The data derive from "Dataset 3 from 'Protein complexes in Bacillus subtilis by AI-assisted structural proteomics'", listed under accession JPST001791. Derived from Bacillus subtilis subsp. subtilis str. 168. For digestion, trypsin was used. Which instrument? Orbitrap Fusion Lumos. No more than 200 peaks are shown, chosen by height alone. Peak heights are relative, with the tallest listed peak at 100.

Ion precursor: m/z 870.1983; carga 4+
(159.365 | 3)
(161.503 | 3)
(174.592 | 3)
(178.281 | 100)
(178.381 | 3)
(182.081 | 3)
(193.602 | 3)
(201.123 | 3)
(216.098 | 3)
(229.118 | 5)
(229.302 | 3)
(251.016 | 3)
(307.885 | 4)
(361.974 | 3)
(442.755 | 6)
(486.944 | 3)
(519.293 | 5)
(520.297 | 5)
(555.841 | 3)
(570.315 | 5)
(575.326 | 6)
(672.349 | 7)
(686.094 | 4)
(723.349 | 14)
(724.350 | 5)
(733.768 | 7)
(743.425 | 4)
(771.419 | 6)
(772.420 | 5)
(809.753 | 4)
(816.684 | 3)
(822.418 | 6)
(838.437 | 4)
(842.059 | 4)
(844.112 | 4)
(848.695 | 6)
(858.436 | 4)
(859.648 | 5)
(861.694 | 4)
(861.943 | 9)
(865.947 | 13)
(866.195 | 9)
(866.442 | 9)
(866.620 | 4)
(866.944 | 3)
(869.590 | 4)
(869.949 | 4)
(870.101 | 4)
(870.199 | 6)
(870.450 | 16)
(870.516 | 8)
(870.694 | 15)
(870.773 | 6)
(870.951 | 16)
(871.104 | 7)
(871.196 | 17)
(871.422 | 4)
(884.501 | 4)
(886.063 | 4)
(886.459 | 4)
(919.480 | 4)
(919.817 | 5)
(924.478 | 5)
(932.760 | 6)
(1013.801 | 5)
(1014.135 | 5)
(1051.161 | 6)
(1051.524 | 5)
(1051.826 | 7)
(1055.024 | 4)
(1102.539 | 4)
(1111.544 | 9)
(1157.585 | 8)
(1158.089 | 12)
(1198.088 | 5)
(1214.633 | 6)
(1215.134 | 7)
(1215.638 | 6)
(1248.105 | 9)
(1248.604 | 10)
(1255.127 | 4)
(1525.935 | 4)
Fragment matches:
  519.293 y4+
  723.349 y6+ +GM(+15.99)
  822.418 y7+ +V
  1051.524 y9+ +TQ
  1111.544 y19++
  1248.105 y22++ +TTA
  672.349 b6+
  771.419 b7+ +V
  884.501 b8+ +I
  442.755 b8++
  858.436 b16++
  1157.585 b21++
  809.753 b22+++ +L
  1102.539 y19-H2O++
  743.425 a7+
  865.947 p-NH3++++
  870.199 p++++
  724.350 y6+ isotope
  772.420 b7+ isotope
  866.195 p-NH3++++ isotope
  866.442 p-NH3++++ 2nd isotope
  870.450 p++++ isotope
  870.694 p++++ 2nd isotope
  870.951 p++++ 3rd isotope
  1158.089 b21++ isotope
  1248.604 y22++ isotope
Match: VRGMDIVIVTTANTDEEARELLTQVGM(+15.99)PFQK - probable
Modified residues: oxidation on M27
Formula: C149H249N41O50S2
Calculated monoisotopic mass: 3476.7643 Da
Precursor error: -0.1 ppm
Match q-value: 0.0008
Residues the ladder does not order: V1-I6, T10-A12, N13-E16, E17-L21, T23-Q24, G26-M27, P28-K31